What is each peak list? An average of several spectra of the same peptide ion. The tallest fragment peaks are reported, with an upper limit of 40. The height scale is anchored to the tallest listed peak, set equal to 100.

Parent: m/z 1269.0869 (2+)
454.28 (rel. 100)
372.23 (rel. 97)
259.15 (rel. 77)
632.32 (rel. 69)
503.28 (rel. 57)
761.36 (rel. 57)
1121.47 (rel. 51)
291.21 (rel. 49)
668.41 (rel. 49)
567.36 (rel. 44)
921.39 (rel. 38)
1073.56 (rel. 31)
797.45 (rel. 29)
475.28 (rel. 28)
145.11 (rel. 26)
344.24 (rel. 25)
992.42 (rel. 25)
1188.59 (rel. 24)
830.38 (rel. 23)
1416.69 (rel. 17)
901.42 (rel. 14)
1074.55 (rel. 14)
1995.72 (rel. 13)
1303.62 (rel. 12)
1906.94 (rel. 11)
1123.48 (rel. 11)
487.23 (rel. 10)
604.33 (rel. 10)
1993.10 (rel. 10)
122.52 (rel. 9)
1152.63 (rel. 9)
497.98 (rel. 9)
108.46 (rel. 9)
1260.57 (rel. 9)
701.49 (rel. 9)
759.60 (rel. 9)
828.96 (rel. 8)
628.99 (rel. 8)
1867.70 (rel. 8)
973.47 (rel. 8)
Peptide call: (itraq4)-NIMEEC(cam)AELDDFEETLYK(itraq4) 99%
Elemental formula: C104[13C]6H169N23[15N]2O39S2 | Monoisotopic mass: 2536.1593 Da | Share of listed intensity explained: 83% | Residues the ladder does not order: F12-E13
Interpreted peaks: 145.11 is whole tag; 259.15 is b1; 291.21 is y1; 344.24 is a2; 372.23 is b2; 454.28 is y2; 475.28 is a3; 503.28 is b3; 567.36 is y3; 632.32 is b4; 668.41 is y4; 761.36 is b5; 797.45 is y5; 921.39 is b6; 992.42 is b7; 1073.56 is y7; 1074.55 is y7 13C; 1121.47 is b8; 1188.59 is y8; 1260.57 is parent-NH3 2+; 1303.62 is y9; 1416.69 is y10

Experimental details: The sample is from Plasmodium falciparum. Fragmentation was carried out by HCD.